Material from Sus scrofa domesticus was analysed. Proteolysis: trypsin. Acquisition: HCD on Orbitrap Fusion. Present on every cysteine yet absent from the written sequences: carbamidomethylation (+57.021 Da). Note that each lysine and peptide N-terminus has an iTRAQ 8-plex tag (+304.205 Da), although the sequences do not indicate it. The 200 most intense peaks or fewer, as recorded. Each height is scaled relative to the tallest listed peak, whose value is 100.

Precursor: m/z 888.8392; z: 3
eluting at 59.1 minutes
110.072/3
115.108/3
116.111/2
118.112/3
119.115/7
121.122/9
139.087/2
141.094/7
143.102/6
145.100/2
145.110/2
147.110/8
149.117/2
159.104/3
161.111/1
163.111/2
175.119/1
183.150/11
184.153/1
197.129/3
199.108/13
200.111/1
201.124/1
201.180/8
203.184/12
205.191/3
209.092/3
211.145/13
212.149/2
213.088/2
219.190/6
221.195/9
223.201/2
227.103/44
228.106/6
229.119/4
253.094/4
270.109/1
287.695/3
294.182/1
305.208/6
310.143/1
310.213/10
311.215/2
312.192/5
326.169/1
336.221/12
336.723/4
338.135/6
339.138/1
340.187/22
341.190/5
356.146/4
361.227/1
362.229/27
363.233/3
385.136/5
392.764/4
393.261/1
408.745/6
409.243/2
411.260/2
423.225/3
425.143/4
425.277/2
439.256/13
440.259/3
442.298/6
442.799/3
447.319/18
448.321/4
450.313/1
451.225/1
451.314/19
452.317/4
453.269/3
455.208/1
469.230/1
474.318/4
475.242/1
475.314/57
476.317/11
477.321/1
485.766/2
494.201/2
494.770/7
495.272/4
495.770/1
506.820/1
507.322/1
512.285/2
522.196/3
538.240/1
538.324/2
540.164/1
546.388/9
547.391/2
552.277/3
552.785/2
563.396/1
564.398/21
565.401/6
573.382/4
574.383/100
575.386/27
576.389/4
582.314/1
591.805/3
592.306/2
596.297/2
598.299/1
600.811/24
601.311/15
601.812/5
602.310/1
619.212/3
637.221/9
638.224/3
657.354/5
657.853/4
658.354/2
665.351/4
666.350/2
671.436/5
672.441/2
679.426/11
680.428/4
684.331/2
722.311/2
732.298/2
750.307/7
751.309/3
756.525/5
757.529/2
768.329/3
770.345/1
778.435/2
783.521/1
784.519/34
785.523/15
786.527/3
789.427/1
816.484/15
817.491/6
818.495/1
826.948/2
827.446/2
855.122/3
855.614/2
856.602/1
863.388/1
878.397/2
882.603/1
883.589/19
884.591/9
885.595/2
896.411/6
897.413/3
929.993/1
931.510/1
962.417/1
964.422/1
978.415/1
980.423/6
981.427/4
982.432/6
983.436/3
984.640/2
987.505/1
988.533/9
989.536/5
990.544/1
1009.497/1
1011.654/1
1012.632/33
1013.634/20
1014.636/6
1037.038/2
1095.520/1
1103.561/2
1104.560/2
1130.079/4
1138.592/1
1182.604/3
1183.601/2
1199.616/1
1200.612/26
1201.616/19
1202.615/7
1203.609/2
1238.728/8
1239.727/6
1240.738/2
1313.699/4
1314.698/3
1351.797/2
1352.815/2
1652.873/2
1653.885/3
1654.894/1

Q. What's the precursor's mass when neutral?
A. 2663.496 Da, which is the difference m/z − 1.00728 multiplied by 3.

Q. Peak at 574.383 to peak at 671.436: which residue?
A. The interval measures 97.053 and matches proline (P), residue mass 97.053.

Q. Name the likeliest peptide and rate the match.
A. GIVPIVEPEILPDGDHDLK - 99%

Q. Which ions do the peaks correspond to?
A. y1 at 451.314, y2 at 564.398, y3 at 679.426, y4 at 816.484, y4²⁺ at 408.745, y5 at 931.510, y6 at 988.533, y6²⁺ at 494.770, y7 at 1103.561, y7²⁺ at 552.277, y8 at 1200.612, y8²⁺ at 600.811, y9 at 1313.699, y9²⁺ at 657.354, y12 at 1652.873, y12²⁺ at 826.948, b1 at 362.229, b2 at 475.314, b3 at 574.383, b4 at 671.436, b5 at 784.519, b6 at 883.589, b7 at 1012.632, b9 at 1238.728, b10 at 1351.797, y6-H2O²⁺ at 485.766, y8-H2O at 1182.604, y8-H2O²⁺ at 591.805, a2 at 447.319, a3 at 546.388, a5 at 756.525, a7 at 984.640, internal PI-CO at 183.150, internal VP at 197.129, internal EP-CO at 199.108, internal VE-CO at 201.124, internal EP-H2O at 209.092, internal PI at 211.145, internal PD at 213.088, internal EP at 227.103, internal VE at 229.119, internal DH at 253.094, internal PDG at 270.109, internal IVP at 310.213, internal VEP at 326.169, internal EPE-H2O at 338.135, internal PEI at 340.187, internal EPE at 356.146, internal PDGD at 385.136, internal DGDH at 425.143, internal PIVE at 439.256, internal PEIL at 453.269, internal EPEI at 469.230, internal PDGDH at 522.196, internal PDGDHD at 637.221, internal PIVEPE at 665.351, H immonium at 110.072, reporter at 115.108, reporter at 116.111, reporter at 118.112, reporter at 119.115, reporter at 121.122, internal PI-CO+i at 184.153, internal EP-CO+i at 200.111, internal PI+i at 212.149, internal EP+i at 228.106, internal IVP+i at 311.215, internal EPE-H2O+i at 339.138, internal PEI+i at 341.190, b1+i at 363.233, y4²⁺+i at 409.243, internal PIVE+i at 440.259, a2+i at 448.321, y1+i at 452.317, b2+i at 476.317, b2+2i at 477.321, y6²⁺+i at 495.272, y6²⁺+2i at 495.770, a3+i at 547.391, y2+i at 565.401, b3+i at 575.386, b3+2i at 576.389, y8-H2O²⁺+i at 592.306, y8²⁺+i at 601.311, y8²⁺+2i at 601.812, y8²⁺+3i at 602.310, internal PDGDHD+i at 638.224, y9²⁺+i at 657.853, y9²⁺+2i at 658.354, internal PIVEPE+i at 666.350, b4+i at 672.441, y3+i at 680.428, a5+i at 757.529, b5+i at 785.523, b5+2i at 786.527, y4+i at 817.491, y4+2i at 818.495, y12²⁺+i at 827.446, b6+i at 884.591, b6+2i at 885.595, y6+i at 989.536, y6+2i at 990.544, b7+i at 1013.634, b7+2i at 1014.636, y7+i at 1104.560, y8-H2O+i at 1183.601, y8+i at 1201.616, y8+2i at 1202.615, y8+3i at 1203.609, b9+i at 1239.727, b9+2i at 1240.738, y9+i at 1314.698, y12+i at 1653.885, y12+2i at 1654.894

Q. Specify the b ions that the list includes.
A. b1, b2, b3, b4, b5, b6, b7, b9 and b10.

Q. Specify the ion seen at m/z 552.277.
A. Ion y7²⁺ is the peak at m/z 552.277: the last 7 residues (DGDHDLK), charge 2+.